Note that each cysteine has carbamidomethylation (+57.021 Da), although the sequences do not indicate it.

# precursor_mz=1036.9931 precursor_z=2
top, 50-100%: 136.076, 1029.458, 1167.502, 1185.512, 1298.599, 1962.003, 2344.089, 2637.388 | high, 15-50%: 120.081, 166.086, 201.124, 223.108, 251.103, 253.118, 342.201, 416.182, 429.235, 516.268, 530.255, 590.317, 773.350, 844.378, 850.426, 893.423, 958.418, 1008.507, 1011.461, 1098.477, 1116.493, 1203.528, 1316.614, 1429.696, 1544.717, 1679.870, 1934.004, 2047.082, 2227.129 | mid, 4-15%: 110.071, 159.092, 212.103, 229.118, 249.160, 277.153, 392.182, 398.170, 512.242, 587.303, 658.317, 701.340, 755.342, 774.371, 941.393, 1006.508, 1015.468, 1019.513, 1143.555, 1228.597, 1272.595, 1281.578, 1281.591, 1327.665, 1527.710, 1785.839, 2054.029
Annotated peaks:
ion	m/z
y1 +F	166.086
y2 +S	253.118
y3 +Y	416.182
b6	530.255
b7 +Q	658.317
b8 +D	773.350
b9 +A	844.378
b10 +N	958.418
b11 +A	1029.458
b12 +S	1116.493
b13 +S	1203.528
b14 +L	1316.614
b15 +L	1429.696
b16 +D	1544.717
y3-H2O	398.170
b3-H2O	212.103
b6-H2O	512.242
b8-H2O	755.342
b10-NH3	941.393
b11-H2O	1011.461
b12-H2O	1098.477
b13-H2O	1185.512
b14-H2O	1298.599
b16-NH3	1527.710
int SL	201.124
int YS-CO	223.108
int LD	229.118
int IY-CO	249.160
int YS	251.103
int IY	277.153
int LLD	342.201
int DIY	392.182
int SLLD	429.235
immonium F	120.081
immonium Y	136.076
Assignment: ATGATQQDANASSLLDIYSF, probability 99%
Chemical formula: C89H137N23O34
Calculated mass: 2071.9698 Da
Error: +0.9 ppm
Explained intensity: 59%
Backbone bonds with an ion: 14 of 19
Source protein: Nucleolar and coiled-body phosphoprotein 1 (NOLC1, Q14978)
Peptide ends: one end was not made by the enzyme
Stretches of unproven order: A1-Q6

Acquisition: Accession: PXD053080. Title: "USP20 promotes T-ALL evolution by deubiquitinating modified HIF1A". Sampled organism(s): Homo sapiens. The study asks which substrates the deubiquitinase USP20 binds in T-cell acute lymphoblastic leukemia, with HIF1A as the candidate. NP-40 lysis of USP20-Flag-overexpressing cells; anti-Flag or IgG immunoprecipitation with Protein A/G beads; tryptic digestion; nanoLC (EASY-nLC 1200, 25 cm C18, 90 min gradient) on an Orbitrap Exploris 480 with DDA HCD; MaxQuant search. Sample conditions: material: cell lysate immunoprecipitate; genotype: USP20-Flag overexpression; treatment: control IgG pull-down. The digesting enzyme was trypsin. Instrument | Orbitrap Exploris 480. Fragment peaks have been charge-reduced to 1+ wherever their charge could be determined.